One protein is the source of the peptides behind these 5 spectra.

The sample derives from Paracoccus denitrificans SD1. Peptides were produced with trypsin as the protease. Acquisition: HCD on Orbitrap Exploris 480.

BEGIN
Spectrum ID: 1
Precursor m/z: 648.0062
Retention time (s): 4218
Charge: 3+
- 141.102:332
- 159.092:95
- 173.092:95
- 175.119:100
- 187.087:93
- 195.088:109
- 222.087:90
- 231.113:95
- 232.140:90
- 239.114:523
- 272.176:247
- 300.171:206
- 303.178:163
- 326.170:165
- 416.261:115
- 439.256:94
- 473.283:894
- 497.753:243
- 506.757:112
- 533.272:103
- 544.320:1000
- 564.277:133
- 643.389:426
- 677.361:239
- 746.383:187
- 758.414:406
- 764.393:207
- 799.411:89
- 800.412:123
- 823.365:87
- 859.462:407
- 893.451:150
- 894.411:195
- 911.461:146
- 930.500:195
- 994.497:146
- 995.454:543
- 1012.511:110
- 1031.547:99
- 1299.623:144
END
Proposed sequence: THPVEISFTATDVAGLAGR
Conf.: 0.99
Other candidates: none in contention
Ion assignments:
y1	175.119
y2	232.140
y3	303.178
y4	416.261
y5	473.283
y6	544.320
y7	643.389
y8	758.414
y9	859.462
y10	930.500
y11	1031.547
b2	239.114
b5	564.277
b6	677.361
b7	764.393
b8	911.461
b9	1012.511
b9++	506.757
b12	1299.623
b7-H2O	746.383
b8-H2O	893.451
b9-H2O	994.497
b9-H2O++	497.753
b10-H2O++	533.272
internal-TA	173.092
internal-PVE	326.170
internal-PVEI	439.256

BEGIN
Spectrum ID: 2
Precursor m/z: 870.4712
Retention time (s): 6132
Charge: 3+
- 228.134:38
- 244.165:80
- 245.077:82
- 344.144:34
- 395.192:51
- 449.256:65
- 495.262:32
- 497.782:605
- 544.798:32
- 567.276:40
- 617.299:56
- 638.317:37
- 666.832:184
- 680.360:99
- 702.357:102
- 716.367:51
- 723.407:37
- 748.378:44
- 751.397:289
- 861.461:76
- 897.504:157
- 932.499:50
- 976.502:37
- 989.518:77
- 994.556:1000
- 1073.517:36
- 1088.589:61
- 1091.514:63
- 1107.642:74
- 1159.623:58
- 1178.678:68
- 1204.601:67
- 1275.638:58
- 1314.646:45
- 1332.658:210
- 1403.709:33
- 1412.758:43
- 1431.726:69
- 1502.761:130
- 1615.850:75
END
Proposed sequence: EDVPWVHLDIAGVALPPAETALAPK
Conf.: 0.99
Other candidates: none in contention
Ion assignments:
y2	244.165
y9	897.504
y9++	449.256
y10	994.556
y10++	497.782
y11	1107.642
y12	1178.678
b2	245.077
b3	344.144
b9	1091.514
b10	1204.601
b11	1275.638
b11++	638.317
b12	1332.658
b12++	666.832
b13	1431.726
b13++	716.367
b14	1502.761
b15	1615.850
b12-H2O	1314.646
internal-AGV	228.134
internal-PPAE	395.192
internal-PPAETA	567.276
internal-PWVHLD	748.378

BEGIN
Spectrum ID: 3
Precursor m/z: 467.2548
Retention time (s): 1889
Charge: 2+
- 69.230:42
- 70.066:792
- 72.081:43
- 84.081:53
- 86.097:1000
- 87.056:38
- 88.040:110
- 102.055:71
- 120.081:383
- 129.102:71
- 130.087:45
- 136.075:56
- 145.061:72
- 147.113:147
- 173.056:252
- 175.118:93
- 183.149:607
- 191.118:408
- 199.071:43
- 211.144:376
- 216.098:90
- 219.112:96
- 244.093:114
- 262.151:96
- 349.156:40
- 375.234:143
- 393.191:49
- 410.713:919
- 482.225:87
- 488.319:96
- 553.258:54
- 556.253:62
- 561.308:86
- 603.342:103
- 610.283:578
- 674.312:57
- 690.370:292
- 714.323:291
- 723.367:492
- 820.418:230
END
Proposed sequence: LPLGAGYDK
Conf.: 0.99
Other candidates: none in contention
Ion assignments:
y1	147.113
y4	482.225
y5	553.258
y6	610.283
y7	723.367
y8	820.418
y8++	410.713
b2	211.144
y1-H2O	129.102
y1-NH3	130.087
a2	183.149
immonium P	70.066
immonium K-NH3	84.081
immonium L/I	86.097
immonium D	88.040
immonium Y	136.075

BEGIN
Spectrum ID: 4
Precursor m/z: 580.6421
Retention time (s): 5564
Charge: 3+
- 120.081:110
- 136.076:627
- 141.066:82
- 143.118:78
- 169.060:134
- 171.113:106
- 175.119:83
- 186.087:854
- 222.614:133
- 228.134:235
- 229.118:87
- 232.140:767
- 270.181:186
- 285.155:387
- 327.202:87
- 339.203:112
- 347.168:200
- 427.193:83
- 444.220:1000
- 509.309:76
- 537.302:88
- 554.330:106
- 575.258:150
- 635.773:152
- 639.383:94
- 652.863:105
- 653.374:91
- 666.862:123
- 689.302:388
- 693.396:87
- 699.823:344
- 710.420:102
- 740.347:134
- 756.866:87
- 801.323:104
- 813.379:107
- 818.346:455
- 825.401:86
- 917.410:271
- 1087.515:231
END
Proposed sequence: ANVVGLVGLVENMPDGR
Conf.: 0.99
Other candidates: none in contention
Ion assignments:
y1	175.119
y2	232.140
y3	347.168
y4	444.220
y4++	222.614
y5	575.258
y6	689.302
y7	818.346
y8	917.410
y10	1087.515
b2	186.087
b3	285.155
b6	554.330
b8	710.420
y4-NH3	427.193
y7-NH3	801.323
b2-NH3	169.060
b6-NH3	537.302
b8-NH3	693.396
internal-GL-CO	143.118
internal-GL	171.113
internal-VE	229.118
internal-VGL	270.181
internal-GLVG	327.202

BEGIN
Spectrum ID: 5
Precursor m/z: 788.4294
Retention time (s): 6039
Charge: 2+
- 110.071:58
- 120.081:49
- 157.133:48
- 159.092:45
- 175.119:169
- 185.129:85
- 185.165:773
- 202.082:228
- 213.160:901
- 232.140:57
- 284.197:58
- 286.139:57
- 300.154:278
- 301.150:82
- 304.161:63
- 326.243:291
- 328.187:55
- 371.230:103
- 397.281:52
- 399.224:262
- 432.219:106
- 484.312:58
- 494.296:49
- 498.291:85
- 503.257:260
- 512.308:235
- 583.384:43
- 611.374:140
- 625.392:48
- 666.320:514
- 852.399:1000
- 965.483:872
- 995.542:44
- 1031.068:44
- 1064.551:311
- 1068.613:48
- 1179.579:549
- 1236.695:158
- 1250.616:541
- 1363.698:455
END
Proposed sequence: LVLADVLWYAQER
Conf.: 0.99
Other candidates: none in contention
Ion assignments:
y1	175.119
y2	304.161
y3	432.219
y4	503.257
y5	666.320
y6	852.399
y7	965.483
y8	1064.551
y9	1179.579
y10	1250.616
y11	1363.698
b2	213.160
b3	326.243
b4	397.281
b5	512.308
b6	611.374
b5-H2O	494.296
a2	185.165
a5	484.312
a6	583.384
internal-LA-CO	157.133
internal-LA	185.129
internal-VLA	284.197
internal-ADV	286.139
internal-LAD	300.154
internal-DVL	328.187
internal-VLAD	399.224
immonium W	159.092

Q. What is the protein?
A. Probable cytosol aminopeptidase (pepA, A1B0H0).

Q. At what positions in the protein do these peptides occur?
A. THPVEISFTATDVAGLAGR (2-20), ANVVGLVGLVENMPDGR (340-356), LVLADVLWYAQER (383-395), LPLGAGYDK (447-455), EDVPWVHLDIAGVALPPAETALAPK (487-511).

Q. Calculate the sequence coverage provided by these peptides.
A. 83 of 533 residues (16%).